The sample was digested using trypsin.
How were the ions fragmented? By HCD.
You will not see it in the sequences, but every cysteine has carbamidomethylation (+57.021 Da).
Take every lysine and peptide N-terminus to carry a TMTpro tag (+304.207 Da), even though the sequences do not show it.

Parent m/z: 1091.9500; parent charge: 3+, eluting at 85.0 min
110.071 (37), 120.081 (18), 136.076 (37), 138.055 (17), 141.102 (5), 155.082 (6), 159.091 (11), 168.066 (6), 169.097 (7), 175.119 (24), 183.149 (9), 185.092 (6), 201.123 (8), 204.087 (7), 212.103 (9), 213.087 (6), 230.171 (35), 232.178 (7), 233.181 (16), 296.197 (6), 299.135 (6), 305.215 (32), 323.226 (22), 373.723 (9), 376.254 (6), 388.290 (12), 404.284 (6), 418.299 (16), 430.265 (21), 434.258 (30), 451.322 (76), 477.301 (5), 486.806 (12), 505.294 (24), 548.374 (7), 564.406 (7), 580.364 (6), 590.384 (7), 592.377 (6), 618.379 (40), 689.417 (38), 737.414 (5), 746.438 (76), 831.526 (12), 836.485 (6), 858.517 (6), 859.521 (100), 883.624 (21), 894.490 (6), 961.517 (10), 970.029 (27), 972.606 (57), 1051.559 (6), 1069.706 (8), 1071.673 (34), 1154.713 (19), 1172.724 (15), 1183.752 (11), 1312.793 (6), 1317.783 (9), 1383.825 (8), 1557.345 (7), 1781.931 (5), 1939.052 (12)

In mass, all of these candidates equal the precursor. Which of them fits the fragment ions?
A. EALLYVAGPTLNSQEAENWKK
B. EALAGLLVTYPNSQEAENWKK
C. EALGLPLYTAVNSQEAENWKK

Answer: B, EALAGLLVTYPNSQEAENWKK. The b and y ion matches total 10 for A, 19 for B and 10 for C.

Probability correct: 99%
Annotated peaks: 136.076 (immonium Y), 159.091 (immonium W), 201.123 (internal-VT), 212.103 (internal-PN), 299.135 (internal-PNS), 305.215 (cleaved tag), 434.258 (b1), 451.322 (y1), 477.301 (a2), 505.294 (b2), 590.384 (a3), 592.377 (y4^2), 618.379 (b3), 689.417 (b4), 746.438 (b5), 831.526 (a6), 859.521 (b6), 883.624 (y2), 961.517 (y11-NH3^2), 970.029 (y11^2), 972.606 (b7), 1051.559 (y12^2), 1069.706 (y3), 1071.673 (b8), 1154.713 (b9-H2O), 1172.724 (b9), 1183.752 (y4), 1312.793 (y5), 1317.783 (b10-H2O), 1383.825 (y6), 1939.052 (y11)